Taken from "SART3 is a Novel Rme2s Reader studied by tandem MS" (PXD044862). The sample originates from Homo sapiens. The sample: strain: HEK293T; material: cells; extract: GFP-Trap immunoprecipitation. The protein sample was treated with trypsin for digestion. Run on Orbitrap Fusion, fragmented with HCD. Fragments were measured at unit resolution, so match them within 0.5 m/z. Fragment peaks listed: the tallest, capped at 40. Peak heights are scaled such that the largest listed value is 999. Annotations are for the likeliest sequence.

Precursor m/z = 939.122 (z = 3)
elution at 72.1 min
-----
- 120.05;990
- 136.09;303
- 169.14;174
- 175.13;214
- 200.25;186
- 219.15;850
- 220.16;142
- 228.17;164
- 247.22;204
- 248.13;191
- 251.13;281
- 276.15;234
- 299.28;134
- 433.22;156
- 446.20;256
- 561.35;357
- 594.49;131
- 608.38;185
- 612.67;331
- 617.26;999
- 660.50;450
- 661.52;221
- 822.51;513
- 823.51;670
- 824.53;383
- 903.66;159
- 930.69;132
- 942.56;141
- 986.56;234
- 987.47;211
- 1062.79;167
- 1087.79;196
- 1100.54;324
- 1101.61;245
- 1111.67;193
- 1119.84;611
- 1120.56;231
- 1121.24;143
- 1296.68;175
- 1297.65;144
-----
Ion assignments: 175.13 -> y1, 446.20 -> y4, 561.35 -> y5, 660.50 -> y6, 823.51 -> y7, 986.56 -> y8, 1100.54 -> y9, 1296.68 -> y11, 903.66 -> y16++, 1111.67 -> y20++, 219.15 -> b2, 120.05 -> Imm-F, 136.09 -> Imm-Y, 661.52 -> y6 isotope, 824.53 -> y7 isotope, 1101.61 -> y9 isotope, 1297.65 -> y11 isotope
Ranked matches:
  SMKFVDGLMIHSGDPVNYYVDTAVR as its M+1 isotope - 40%
  SMKFVDGLMIHSGDPVN[+0.9840]YYVDTAVR - 5%
Precursor neutral mass: 2814.344 Da (M+1 peak)